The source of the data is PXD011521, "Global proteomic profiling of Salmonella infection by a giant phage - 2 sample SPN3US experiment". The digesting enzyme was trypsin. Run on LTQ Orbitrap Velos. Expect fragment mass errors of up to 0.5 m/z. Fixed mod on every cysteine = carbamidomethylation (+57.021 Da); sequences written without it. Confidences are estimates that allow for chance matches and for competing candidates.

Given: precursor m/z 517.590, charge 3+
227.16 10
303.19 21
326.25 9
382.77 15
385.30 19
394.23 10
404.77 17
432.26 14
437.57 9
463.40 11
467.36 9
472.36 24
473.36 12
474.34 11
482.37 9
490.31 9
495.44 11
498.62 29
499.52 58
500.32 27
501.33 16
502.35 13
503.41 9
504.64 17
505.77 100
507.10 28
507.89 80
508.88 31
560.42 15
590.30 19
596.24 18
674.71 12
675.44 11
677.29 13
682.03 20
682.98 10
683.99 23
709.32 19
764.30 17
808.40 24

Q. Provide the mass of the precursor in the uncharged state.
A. Subtract 1.00728 from the m/z and multiply the result by 3: 1549.748 Da.

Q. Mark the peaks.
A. b11-18^2+ (507.89) | b5 or b10-18^2+ (472.36) | y13^2+ (683.99) | y2 (303.19) | y5 (590.30) | b4 (385.30) | y7 (764.30) | y7^2+ (382.77) | b12^2+ (560.42) | y3 (432.26) | y6 (677.29) | b8^2+ (394.23)

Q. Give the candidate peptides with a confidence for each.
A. IASLSESVSSASEQR
Posterior probability: 99%

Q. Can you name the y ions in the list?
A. y2, y3, y5, y6, y7 and y13.

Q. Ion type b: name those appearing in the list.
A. b4, b8 and b12.

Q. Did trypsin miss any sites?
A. None present.

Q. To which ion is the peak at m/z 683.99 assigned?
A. The signal at m/z 683.99 is annotated y13^2+: the last 13 residues (SLSESVSSASEQR), charge 2+.